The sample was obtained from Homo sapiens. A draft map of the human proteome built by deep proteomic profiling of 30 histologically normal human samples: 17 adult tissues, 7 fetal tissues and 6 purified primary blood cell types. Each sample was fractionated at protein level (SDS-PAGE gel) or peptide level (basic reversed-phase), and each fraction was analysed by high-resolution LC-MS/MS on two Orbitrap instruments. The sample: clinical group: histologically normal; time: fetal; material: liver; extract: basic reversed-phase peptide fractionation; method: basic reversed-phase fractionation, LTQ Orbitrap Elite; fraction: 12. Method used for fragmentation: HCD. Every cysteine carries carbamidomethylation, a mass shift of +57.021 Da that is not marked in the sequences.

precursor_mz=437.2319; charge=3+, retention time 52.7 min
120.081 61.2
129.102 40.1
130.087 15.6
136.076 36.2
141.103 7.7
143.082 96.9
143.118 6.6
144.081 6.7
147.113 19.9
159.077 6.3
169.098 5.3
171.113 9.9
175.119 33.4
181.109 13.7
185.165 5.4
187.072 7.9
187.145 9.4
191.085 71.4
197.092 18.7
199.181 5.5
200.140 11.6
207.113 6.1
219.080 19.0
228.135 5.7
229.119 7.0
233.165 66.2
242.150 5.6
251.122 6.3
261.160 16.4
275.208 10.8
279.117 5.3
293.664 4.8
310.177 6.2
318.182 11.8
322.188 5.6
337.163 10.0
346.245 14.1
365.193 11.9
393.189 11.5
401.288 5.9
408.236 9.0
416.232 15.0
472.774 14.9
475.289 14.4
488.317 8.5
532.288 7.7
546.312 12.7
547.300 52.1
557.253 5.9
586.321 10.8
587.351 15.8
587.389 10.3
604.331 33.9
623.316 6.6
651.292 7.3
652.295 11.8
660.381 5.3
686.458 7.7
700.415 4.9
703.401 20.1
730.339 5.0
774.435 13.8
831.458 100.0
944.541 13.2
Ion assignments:
- 147.113: y(1) +K
- 275.208: y(2) +K
- 346.245: y(3) +A
- 475.289: y(4) +E
- 604.331: y(5) +E
- 703.401: y(6) +V
- 774.435: y(7) +A
- 831.458: y(8) +G
- 416.232: y(8)++
- 944.541: y(9) +L
- 472.774: y(9)++
- 546.312: y(10)++ +F
- 219.080: b(2) +SM
- 129.102: y(1)-H2O
- 130.087: y(1)-NH3
- 586.321: y(5)-H2O
- 293.664: y(5)-H2O++
- 191.085: a(2)
- 143.118: int. LG-CO
- 171.113: int. LG
- 200.140: int. AK
- 228.135: int. GAV
- 229.119: int. VE
- 233.165: int. FL-CO
- 242.150: int. LGA
- 251.122: int. MF-CO
- 261.160: int. FL
- 279.117: int. MF
- 318.182: int. FLG
- 120.081: imm F
Ranked matches:
1. SMFLGAVEEAKK (99%)
Chemical formula: C58H96N14O18S | Theoretical neutral mass: 1308.6748 Da | Precursor error: -0.7 ppm | Explained intensity: 58% | Organism: Homo sapiens | Neutral mass: 1308.674 Da | Residues whose order the peaks leave open: S1-M2